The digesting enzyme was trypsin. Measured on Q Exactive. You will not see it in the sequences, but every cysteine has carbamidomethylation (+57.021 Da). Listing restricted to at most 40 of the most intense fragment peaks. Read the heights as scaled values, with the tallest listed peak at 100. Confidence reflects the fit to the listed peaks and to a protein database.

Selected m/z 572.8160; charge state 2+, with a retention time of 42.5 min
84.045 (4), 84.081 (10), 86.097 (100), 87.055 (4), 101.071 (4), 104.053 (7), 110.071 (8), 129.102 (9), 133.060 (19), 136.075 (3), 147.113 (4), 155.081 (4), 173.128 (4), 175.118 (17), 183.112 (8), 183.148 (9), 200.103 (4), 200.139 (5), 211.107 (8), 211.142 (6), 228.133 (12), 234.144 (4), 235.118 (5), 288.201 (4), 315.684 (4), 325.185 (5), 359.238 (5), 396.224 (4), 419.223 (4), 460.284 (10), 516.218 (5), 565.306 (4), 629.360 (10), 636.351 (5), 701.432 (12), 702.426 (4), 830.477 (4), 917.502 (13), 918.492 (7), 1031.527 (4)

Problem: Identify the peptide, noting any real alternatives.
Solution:
#1 LNSEQLTALR (confidence 0.99)

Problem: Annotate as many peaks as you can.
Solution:
imm. L/I: 86.097
y(1): 175.118
y(8): 917.502
b(2): 228.133
y(6): 701.432
y(4): 460.284
b(2)-NH3: 211.107
y(3): 359.238
a(2): 200.139
imm. N: 87.055
imm. E-H2O: 84.045
y(2): 288.201
imm. Q: 101.071

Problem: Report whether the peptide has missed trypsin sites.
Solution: None present.